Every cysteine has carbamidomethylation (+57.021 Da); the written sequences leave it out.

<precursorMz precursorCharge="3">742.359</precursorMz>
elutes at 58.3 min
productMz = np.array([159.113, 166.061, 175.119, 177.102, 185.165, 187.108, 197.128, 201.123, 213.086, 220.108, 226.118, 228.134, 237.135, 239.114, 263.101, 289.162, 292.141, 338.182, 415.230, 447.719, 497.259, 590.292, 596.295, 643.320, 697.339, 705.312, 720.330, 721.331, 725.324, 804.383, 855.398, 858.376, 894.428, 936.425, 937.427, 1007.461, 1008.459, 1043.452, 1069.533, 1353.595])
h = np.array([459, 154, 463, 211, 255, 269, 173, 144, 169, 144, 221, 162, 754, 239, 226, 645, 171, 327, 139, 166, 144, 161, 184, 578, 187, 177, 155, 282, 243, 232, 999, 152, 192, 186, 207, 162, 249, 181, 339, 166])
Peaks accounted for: y1+ 175.119; b2+ 237.135; b3+ 338.182; y5+ 643.320; y7+ 855.398; b7+ 858.376; b9+ 1043.452; y9+ 1069.533
Best candidate: VHTEYNNNALTLPDYFTGR, highly likely
Modified residues: none
Molecular formula: C99H145N27O32
Share of listed intensity explained: 36%
Bond coverage: 8 of 18
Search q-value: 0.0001
Source protein: Sodium/proline symporter (putP, P07117)
Residues: 99-117
Species: Escherichia coli

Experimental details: In terms of species, the sample is from Escherichia coli. Enzyme used for proteolysis: trypsin. Acquisition details: instrument Q Exactive, fragmentation HCD.